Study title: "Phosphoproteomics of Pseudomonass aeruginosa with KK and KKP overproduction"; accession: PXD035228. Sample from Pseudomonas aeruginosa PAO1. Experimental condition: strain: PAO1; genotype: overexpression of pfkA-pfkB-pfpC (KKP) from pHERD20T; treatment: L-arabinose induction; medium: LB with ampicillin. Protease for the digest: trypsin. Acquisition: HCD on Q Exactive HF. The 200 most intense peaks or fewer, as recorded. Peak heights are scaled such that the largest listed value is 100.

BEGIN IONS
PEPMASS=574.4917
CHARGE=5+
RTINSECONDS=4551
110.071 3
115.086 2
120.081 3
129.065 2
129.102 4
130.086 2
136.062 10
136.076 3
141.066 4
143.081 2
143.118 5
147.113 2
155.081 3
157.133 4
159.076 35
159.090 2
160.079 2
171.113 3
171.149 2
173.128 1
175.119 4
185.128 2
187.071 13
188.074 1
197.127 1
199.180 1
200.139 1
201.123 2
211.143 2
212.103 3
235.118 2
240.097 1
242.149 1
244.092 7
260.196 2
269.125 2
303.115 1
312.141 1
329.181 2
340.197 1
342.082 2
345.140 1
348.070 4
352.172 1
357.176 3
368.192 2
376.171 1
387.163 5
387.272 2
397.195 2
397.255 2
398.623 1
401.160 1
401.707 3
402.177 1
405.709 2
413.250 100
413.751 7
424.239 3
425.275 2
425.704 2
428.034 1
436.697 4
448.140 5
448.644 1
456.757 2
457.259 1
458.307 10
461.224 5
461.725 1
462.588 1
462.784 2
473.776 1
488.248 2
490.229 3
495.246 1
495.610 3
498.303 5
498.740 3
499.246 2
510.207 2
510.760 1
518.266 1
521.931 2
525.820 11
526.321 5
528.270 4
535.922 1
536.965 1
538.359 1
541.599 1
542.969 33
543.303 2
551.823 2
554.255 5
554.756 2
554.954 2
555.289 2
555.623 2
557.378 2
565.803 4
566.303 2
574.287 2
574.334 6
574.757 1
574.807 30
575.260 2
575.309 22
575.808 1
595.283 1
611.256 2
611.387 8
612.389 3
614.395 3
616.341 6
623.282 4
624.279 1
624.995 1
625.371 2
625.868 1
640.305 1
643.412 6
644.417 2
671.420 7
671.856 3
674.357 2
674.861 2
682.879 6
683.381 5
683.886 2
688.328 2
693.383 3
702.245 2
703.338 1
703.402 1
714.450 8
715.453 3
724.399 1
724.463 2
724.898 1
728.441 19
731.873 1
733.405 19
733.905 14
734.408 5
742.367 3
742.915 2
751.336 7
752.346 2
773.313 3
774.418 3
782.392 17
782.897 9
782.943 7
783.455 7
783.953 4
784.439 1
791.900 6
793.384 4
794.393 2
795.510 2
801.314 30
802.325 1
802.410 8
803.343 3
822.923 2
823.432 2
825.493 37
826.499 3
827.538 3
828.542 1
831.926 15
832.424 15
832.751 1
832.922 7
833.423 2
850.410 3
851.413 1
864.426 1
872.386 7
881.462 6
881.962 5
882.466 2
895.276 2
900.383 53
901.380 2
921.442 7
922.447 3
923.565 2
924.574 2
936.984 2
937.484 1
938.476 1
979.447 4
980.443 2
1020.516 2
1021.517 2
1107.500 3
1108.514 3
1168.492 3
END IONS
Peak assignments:
| m/z | ion |
|---|---|
| 110.071 | immonium H |
| 129.102 | y1-H2O |
| 130.086 | y1-NH3 |
| 147.113 | y1 |
| 159.076 | a2 |
| 160.079 | a2 M+1 |
| 187.071 | b2 |
| 188.074 | b2 M+1 |
| 242.149 | internal AGL |
| 244.092 | b3 |
| 260.196 | y2 |
| 329.181 | a4 |
| 357.176 | b4 |
| 397.255 | y3 |
| 425.704 | b9++ |
| 488.248 | y12+++ |
| 490.229 | b10++ |
| 498.303 | y4 |
| 521.931 | y13+++ |
| 554.255 | b11++ |
| 554.756 | b11++ M+1 |
| 554.954 | y14+++ |
| 555.289 | y14+++ M+1 |
| 555.623 | y14+++ M+2 |
| 595.283 | b12-NH3++ |
| 611.387 | y5 |
| 612.389 | y5 M+1 |
| 623.282 | internal PHTSAE |
| 624.279 | internal PHTSAE M+1 |
| 625.371 | y11-H3PO4++ |
| 625.868 | y11-H3PO4++ M+1 |
| 674.357 | y11++ |
| 674.861 | y11++ M+1 |
| 682.879 | y12-H3PO4++ |
| 683.381 | y12-H3PO4++ M+1 |
| 683.886 | y12-H3PO4++ M+2 |
| 731.873 | y12++ |
| 733.405 | y13-H3PO4++ |
| 733.905 | y13-H3PO4++ M+1 |
| 734.408 | y13-H3PO4++ M+2 |
| 782.392 | y13++ |
| 782.897 | y13++ M+1 |
| 782.943 | y14-H3PO4++ |
| 795.510 | y7 |
| 822.923 | y14-H2O++ |
| 823.432 | y14-H2O++ M+1 |
| 831.926 | y14++ |
| 832.424 | y14++ M+1 |
| 832.922 | y14++ M+2 |
| 833.423 | y14++ M+3 |
| 850.410 | b9 |
| 851.413 | b9 M+1 |
| 881.462 | y15++ |
| 881.962 | y15++ M+1 |
| 882.466 | y15++ M+2 |
| 900.383 | b17-H2O++ |
| 923.565 | y8 |
| 924.574 | y8 M+1 |
| 936.984 | y16-NH3++ |
| 937.484 | y16-NH3++ M+1 |
| 979.447 | b10 |
| 980.443 | b10 M+1 |
| 1107.500 | b11 |
Proposed peptides:
- DAGLPHTSAEQVVTDS(+79.97)EKQALLTHLK | 98%
Chemical formula: C120H199N34O45P | Mass error: +5.4 ppm | Protein match: Translation initiation factor IF-2 (infB, Q9HV55) | Position in protein: 26-51 | Protein's organism: Pseudomonas aeruginosa | Neutral mass: 2867.422 Da | Residues whose order the peaks leave open: D1-A2, P5-A9, S16-K18, A20-L21